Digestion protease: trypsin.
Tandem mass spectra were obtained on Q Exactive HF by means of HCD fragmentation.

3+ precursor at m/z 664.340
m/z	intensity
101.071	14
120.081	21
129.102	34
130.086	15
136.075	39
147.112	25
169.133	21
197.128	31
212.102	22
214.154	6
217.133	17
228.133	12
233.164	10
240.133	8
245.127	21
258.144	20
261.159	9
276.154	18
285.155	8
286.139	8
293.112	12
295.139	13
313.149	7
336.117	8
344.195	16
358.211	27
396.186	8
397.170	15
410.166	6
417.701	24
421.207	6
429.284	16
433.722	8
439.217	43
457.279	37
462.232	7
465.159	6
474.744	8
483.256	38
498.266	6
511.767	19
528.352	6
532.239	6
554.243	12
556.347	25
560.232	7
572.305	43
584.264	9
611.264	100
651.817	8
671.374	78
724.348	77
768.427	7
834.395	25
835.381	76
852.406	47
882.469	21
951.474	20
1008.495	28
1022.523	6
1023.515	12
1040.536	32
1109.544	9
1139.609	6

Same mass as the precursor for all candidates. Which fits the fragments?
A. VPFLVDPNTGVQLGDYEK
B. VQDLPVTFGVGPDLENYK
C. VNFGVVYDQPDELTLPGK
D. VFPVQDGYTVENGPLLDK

Candidate A.

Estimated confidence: highly likely, 95%
Annotated peaks:
- 101.071: imm(Q)
- 120.081: imm(F)
- 129.102: y1-H2O
- 130.086: y1-NH3
- 136.075: imm(Y)
- 147.112: y1
- 169.133: a2
- 197.128: b2
- 212.102: internal-PN
- 217.133: internal-PF-CO
- 228.133: internal-VQ
- 233.164: internal-FL-CO
- 245.127: internal-PF
- 258.144: y2-H2O
- 261.159: internal-FL
- 276.154: y2
- 285.155: internal-GVQ
- 286.139: internal-LGD
- 293.112: internal-YE
- 295.139: internal-PNT-H2O
- 313.149: internal-PNT
- 336.117: internal-GDY
- 344.195: b3
- 358.211: internal-PFL
- 417.701: y7-H2O^2
- 421.207: y3-H2O
- 429.284: a4
- 439.217: y3
- 457.279: b4
- 465.159: internal-GDYE
- 528.352: a5
- 554.243: y4
- 556.347: b5
- 572.305: internal-PFLVD
- 611.264: y5
- 651.817: y12-H2O^2
- 671.374: b6
- 724.348: y6
- 768.427: b7
- 834.395: y7-H2O
- 835.381: y7-NH3
- 852.406: y7
- 882.469: b8
- 951.474: y8
- 1008.495: y9
- 1022.523: b10-H2O
- 1023.515: b10-NH3
- 1040.536: b10
- 1109.544: y10
- 1139.609: b11